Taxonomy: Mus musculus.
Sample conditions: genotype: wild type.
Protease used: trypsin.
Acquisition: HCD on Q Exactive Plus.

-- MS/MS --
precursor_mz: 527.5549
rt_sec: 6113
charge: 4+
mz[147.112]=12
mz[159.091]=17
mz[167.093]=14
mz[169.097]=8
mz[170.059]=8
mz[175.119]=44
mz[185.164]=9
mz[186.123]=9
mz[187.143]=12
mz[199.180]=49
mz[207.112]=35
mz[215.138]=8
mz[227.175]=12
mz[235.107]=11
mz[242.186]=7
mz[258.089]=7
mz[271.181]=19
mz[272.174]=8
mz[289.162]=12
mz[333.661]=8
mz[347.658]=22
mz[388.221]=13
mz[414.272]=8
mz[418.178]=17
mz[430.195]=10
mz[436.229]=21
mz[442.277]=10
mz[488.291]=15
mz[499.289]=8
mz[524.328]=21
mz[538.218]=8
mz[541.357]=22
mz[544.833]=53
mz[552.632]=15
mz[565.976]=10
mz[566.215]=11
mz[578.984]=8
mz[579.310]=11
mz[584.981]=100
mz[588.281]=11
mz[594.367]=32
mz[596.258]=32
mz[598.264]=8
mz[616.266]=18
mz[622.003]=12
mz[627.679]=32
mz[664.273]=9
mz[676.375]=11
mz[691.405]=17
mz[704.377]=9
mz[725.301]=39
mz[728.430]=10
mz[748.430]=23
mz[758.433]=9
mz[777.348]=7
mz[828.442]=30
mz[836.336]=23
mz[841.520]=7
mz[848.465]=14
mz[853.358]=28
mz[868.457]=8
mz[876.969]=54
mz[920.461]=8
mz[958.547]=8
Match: IIKPC(cam)NH(cam)VLSLSFPIRR 90%
Elemental formula: C95H159N29O23S; Theoretical neutral mass: 2106.1884 Da; Bonds covered: 10 of 16; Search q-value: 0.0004; Source protein: Glutamate dehydrogenase 1, mitochondrial (Glud1, P26443); Location: 108-124; Order taken from the database: S10-F13, P14-R16
Fragment assignments: [(175.12, "y_1"), (199.18, "a_2"), (207.11, "internal SF-CO"), (227.18, "b_2"), (235.11, "internal SF"), (242.19, "internal IK"), (258.09, "internal PC(cam)"), (271.18, "y_4²⁺"), (488.29, "y_8²⁺"), (499.29, "y_12³⁺"), (524.33, "y_4-NH3"), (541.36, "y_4"), (544.83, "y_9²⁺"), (552.63, "y_13³⁺"), (566.22, "internal PC(cam)NH(cam)"), (584.98, "y_14³⁺"), (594.37, "y_10²⁺"), (627.68, "y_15³⁺"), (691.41, "y_11²⁺"), (748.43, "y_12²⁺"), (758.43, "y_6-NH3"), (828.44, "y_13²⁺"), (868.46, "y_14-NH3²⁺"), (876.97, "y_14²⁺"), (958.55, "y_8-NH3")]